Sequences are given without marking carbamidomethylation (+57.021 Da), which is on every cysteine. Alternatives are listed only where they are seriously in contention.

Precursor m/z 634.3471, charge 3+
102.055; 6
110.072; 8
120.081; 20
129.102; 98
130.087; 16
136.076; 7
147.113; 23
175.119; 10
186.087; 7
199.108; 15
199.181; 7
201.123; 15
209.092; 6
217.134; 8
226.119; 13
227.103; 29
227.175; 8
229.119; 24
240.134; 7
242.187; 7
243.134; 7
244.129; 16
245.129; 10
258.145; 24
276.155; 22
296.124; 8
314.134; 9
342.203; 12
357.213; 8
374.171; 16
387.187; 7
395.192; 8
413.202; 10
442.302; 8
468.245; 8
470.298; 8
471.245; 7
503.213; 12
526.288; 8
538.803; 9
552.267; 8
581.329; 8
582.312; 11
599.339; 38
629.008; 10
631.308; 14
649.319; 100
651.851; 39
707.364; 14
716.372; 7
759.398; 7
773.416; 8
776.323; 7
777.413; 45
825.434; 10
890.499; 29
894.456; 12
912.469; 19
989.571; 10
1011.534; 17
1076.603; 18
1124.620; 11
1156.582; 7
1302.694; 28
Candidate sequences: {"KDLLEPESVIKPFEEK": 0.99}
Modifications: none
Chemical formula: C87H141N19O28
Calculated mass: 1900.0193 Da
Source protein: Dedicator of cytokinesis protein 10 (DOCK10, Q96BY6)
Protein's organism: Homo sapiens
Residues whose order the peaks leave open: K1-D2, P6-E7, F13-E14
Peak assignments: 102.055 is E immonium, 120.081 is F immonium, 129.102 is y1-H2O, 130.087 is y1-NH3, 147.113 is y1, 199.181 is LL-CO internal, 201.123 is DL-CO internal, 217.134 is PF-CO internal, 226.119 is b2-H2O, 227.103 is b2-NH3, 227.175 is LL internal, 229.119 is DL internal, 242.187 is IK internal, 243.134 is LE internal, 244.129 is b2, 245.129 is PF internal, 258.145 is y2-H2O, 276.155 is y2, 296.124 is PES-H2O internal, 314.134 is PES internal, 342.203 is DLL internal, 357.213 is b3, 374.171 is PFE internal, 387.187 is y3-H2O, 413.202 is PESV internal, 442.302 is a4, 470.298 is b4, 471.245 is DLLE internal, 503.213 is PFEE internal, 526.288 is PESVI internal, 538.803 is y9++, 552.267 is y4, 581.329 is b5-H2O, 582.312 is b5-NH3, 599.339 is b5, 631.308 is y5-H2O, 649.319 is y5, 651.851 is y11++, 707.364 is y12-H2O++, 716.372 is y12++, 759.398 is y6-H2O, 777.413 is y6, 825.434 is b7, 890.499 is y7, 894.456 is b8-H2O, 912.469 is b8, 989.571 is y8, 1011.534 is b9, 1076.603 is y9, 1124.620 is b10, 1302.694 is y11

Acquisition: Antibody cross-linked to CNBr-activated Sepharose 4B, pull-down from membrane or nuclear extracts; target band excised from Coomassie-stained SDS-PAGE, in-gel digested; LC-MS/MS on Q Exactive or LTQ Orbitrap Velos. Recorded for this sample: material: SDS-PAGE gel band of immunoprecipitate; treatment: immunoprecipitation with monoclonal antibody; extract: antibody pull-down, in-gel digest. The proteins were cleaved with trypsin. Fragmentation = HCD.